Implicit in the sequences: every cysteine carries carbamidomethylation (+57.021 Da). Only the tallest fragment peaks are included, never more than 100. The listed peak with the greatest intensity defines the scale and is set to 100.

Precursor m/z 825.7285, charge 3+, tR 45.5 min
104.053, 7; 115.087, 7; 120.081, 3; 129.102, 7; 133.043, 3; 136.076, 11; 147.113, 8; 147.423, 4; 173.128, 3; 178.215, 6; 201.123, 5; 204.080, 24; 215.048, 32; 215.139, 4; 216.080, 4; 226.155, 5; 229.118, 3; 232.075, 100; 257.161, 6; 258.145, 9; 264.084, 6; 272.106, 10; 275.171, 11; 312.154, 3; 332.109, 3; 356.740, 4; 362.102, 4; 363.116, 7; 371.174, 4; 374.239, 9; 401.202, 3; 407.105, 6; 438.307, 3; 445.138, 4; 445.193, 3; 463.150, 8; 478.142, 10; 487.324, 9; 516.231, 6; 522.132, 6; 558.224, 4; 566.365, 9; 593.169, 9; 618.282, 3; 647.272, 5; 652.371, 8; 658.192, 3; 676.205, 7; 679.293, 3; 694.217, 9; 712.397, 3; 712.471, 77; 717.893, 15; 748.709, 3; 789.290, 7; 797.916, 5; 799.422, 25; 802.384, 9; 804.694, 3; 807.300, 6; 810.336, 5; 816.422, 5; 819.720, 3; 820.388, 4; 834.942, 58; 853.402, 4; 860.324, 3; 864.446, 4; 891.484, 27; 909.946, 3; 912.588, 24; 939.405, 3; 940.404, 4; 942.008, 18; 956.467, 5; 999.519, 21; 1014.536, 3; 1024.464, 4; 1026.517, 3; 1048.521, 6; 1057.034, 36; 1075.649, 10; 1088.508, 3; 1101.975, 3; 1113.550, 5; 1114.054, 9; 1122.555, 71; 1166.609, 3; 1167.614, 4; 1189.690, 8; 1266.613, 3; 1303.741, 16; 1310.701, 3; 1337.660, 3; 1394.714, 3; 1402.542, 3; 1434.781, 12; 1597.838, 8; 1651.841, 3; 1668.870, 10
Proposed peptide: ACMDDTIAYMNNYSIPKLVQK (confidence 0.99)
Modified residues: only the fixed ones | Chemical formula: C107H171N27O34S3 | Monoisotopic mass: 2474.1644 Da | Mass error: -0.3 ppm | Explained intensity: 80% | Observed mass: 2474.164 Da
Interpreted peaks:
104.053 → imm. M
129.102 → y1-H2O
133.043 → imm. C(cam)
136.076 → imm. Y
147.113 → y1
173.128 → internal-SI-CO
201.123 → internal-SI
204.080 → a2
215.139 → internal-TI
226.155 → internal-PK
232.075 → b2
257.161 → y2-H2O
258.145 → y2-NH3
275.171 → y2
332.109 → internal-DDT
356.740 → y6++
362.102 → internal-MDD
363.116 → b3
374.239 → y3
401.202 → internal-DTIA
407.105 → internal-CMD
438.307 → internal-PKLV
445.193 → internal-DDTI
463.150 → internal-MDDT
478.142 → b4
487.324 → y4
522.132 → internal-CMDD
566.365 → internal-PKLVQ
593.169 → b5
652.371 → y11++
676.205 → b6-H2O
694.217 → b6
712.471 → y6
717.893 → y12++
748.709 → y19+++
789.290 → b7-H2O
799.422 → y13++
807.300 → b7
819.720 → parent-H2O+++
834.942 → y14++
860.324 → b8-H2O
891.484 → y15++
912.588 → y8
942.008 → y16++
999.519 → y17++
1048.521 → y18-NH3++
1057.034 → y18++
1075.649 → y9
1113.550 → y19-H2O++
1114.054 → y19-H2O++ M+1
1122.555 → y19++
1189.690 → y10
1303.741 → y11
1434.781 → y12
1597.838 → y13
1651.841 → y14-NH3
1668.870 → y14

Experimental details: Recorded for this sample: run type: standard. Acquired with HCD fragmentation. Sample: chemically synthesised peptides.